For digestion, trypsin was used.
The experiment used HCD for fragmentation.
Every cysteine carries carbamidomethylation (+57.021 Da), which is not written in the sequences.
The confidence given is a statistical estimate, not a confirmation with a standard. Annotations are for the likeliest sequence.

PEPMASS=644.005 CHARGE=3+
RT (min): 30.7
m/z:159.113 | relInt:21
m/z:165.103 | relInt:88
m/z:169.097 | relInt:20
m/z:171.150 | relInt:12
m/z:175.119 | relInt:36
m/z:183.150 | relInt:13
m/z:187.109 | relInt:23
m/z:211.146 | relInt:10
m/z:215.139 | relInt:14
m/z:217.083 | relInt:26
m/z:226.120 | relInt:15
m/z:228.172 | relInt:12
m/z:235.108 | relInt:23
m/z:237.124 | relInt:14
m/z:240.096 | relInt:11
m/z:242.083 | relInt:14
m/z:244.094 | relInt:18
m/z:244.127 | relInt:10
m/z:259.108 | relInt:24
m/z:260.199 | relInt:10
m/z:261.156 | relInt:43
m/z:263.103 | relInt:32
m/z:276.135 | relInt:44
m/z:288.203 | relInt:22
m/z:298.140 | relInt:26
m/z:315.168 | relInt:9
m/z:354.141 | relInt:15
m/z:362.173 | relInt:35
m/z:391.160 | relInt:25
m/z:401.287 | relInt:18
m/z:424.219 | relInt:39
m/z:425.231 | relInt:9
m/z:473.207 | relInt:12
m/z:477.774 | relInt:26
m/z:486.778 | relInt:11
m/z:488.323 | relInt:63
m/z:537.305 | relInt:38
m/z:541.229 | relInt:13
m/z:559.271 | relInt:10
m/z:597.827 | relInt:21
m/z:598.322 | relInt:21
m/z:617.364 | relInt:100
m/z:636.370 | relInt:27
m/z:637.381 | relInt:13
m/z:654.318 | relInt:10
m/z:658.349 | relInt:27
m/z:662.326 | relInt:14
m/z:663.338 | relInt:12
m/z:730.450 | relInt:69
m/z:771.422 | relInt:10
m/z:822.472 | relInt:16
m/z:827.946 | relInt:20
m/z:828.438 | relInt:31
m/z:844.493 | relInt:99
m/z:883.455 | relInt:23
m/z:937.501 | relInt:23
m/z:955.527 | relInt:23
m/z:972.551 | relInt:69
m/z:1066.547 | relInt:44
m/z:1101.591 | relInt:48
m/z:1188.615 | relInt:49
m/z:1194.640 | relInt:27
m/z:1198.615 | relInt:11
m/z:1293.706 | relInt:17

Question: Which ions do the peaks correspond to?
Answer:
  244.127 y2-NH3+
  259.108 b2-NH3+
  261.156 y2+
  276.135 b2+
  362.173 internal DFV
  391.160 b3+
  424.219 y3+
  537.305 y4+
  597.827 y10++
  636.370 y5+
  822.472 y7+
  827.946 y14++
  883.455 b15-H2O++
  937.501 y8+
  1066.547 y9+
  1194.640 y10+
  1293.706 y11+

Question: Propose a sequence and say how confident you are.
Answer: FQDFVVKEDSVVLYNK
Match confidence: 99%
Close rivals: none close
Another precursor seems to contribute: VSEQNLESLIR/2 at m/z 644.35, with y1+ 175.119, b2+ 187.109, y2+ 288.203, y3+ 401.287, y4+ 488.323, y5+ 617.364, y6+ 730.450, y7+ 844.493, y8+ 972.551, y9+ 1101.591